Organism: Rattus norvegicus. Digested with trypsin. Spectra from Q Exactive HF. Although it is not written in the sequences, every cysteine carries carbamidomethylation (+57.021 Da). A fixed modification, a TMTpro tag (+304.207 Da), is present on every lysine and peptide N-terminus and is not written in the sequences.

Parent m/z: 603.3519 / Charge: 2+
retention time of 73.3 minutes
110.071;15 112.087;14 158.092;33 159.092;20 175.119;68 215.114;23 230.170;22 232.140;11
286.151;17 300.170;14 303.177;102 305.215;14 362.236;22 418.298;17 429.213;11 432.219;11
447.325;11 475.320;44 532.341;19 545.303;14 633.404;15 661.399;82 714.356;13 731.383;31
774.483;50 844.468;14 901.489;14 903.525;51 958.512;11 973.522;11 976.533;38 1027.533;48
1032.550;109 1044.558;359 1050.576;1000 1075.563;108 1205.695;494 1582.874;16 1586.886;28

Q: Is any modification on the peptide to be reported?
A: No modification to report.

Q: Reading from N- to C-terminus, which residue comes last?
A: Arginine, written R.

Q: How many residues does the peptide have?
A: It contains 8 residues.

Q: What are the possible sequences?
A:
#1 GIWLEAGR, probability 99%

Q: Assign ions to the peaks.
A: 112.087 (Imm-R-17) | 158.092 (y(1)-17) | 159.092 (Imm-W) | 175.119 (y(1)) | 215.114 (y(2)-17) | 232.140 (y(2)) | 286.151 (y(3)-17) | 303.177 (y(3)) | 305.215 (tag ion) | 362.236 (b(1)) | 429.213 (internal WLE) | 432.219 (y(4)) | 447.325 (a(2)) | 475.320 (b(2)) | 545.303 (y(5)) | 633.404 (a(3)) | 661.399 (b(3)) | 714.356 (y(6)-17) | 731.383 (y(6)) | 774.483 (b(4)) | 844.468 (y(7)) | 903.525 (b(5)) | 1205.695 (parent)

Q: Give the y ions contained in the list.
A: y1, y2, y3, y4, y5, y6 and y7.

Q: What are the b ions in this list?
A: b1, b2, b3, b4 and b5.

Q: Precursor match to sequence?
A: The error is +0.3 ppm relative to the theoretical m/z of 603.3517.

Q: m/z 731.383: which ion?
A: The ion y(6) gives the peak at m/z 731.383; it corresponds to the last 6 residues (WLEAGR), charge 1+.